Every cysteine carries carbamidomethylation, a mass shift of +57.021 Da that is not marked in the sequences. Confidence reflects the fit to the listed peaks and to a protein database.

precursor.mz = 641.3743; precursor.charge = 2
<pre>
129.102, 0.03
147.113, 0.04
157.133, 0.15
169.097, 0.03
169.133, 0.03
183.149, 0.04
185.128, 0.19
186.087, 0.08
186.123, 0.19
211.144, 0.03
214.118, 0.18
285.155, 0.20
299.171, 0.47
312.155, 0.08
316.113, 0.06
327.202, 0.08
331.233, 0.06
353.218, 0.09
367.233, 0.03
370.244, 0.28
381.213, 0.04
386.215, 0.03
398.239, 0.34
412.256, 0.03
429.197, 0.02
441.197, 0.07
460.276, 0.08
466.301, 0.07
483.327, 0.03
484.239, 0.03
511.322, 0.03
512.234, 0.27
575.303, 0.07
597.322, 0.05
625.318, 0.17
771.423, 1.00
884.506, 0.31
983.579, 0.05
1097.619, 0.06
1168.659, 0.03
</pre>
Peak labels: 129.10 -> y1-H2O+, 147.11 -> y1+, 157.13 -> a2+, 183.15 -> internal IP-CO, 185.13 -> b2+, 186.09 -> internal AN, 186.12 -> internal NV-CO, 211.14 -> internal IP, 214.12 -> internal NV, 285.16 -> internal ANV, 299.17 -> b3+, 312.16 -> internal PVD, 316.11 -> internal DEA, 327.20 -> internal NVI, 331.23 -> y3+, 370.24 -> a4+, 381.21 -> b4-NH3+, 386.22 -> y7++, 398.24 -> b4+, 429.20 -> internal DEAI, 441.20 -> internal PVDE, 460.28 -> y4+, 483.33 -> a5+, 511.32 -> b5+, 512.23 -> internal PVDEA, 575.30 -> y5+, 625.32 -> internal PVDEAI, 771.42 -> y7+, 884.51 -> y8+, 983.58 -> y9+, 1097.62 -> y10+, 1168.66 -> y11+
Possible sequences:
1) IANVIPVDEAIK [0.99]
Modifications: none
Cleavages seen: 9 of 11
Protein: Pyruvate:ferredoxin oxidoreductase (Moth_0064, Q2RMD6)
Protein's organism: Moorella thermoacetica
Observed mass: 1280.734 Da
Stretches of unproven order: P6-V7, A10-I11

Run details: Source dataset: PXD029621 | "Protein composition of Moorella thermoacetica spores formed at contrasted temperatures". The sample was obtained from Moorella thermoacetica ATCC 39073. Sample details: strain: ATCC 39073; material: spores; treatment: sporulation at 55 °C; medium: meat liver agar; extract: total spore protein extract. Enzyme used for proteolysis: trypsin. Instrument = Exactive Plus; fragmentation = HCD.